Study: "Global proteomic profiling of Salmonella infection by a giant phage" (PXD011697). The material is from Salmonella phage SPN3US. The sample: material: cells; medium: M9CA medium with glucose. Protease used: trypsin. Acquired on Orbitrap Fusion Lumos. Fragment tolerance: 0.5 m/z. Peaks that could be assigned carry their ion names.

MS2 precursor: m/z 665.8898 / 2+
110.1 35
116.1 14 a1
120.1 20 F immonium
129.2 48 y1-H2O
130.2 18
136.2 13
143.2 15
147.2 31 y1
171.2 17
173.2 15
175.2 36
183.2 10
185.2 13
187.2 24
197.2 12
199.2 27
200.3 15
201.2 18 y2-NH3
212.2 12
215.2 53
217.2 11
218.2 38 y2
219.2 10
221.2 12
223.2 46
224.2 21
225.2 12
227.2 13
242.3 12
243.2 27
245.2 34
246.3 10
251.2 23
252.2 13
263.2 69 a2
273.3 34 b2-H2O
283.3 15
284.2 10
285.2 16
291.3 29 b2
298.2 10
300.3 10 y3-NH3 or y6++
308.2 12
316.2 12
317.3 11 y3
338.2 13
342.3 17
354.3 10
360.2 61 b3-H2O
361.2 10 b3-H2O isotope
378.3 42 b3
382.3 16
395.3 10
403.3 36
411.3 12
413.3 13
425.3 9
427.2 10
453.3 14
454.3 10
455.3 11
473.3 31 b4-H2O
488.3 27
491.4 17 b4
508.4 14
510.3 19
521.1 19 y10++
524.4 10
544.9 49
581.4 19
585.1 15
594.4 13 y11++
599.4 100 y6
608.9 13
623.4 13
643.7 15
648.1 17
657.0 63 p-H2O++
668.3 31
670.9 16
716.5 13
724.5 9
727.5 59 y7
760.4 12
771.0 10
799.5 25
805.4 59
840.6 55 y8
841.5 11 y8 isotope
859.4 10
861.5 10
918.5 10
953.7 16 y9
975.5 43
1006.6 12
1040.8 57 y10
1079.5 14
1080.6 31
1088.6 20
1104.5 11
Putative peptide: [Acetyl]-TFSIIKPNAVAK, probability 90%
Elemental formula: C62H103N15O17; Precursor mass error: -0.4 ppm; Order not shown by the fragments: P7-A9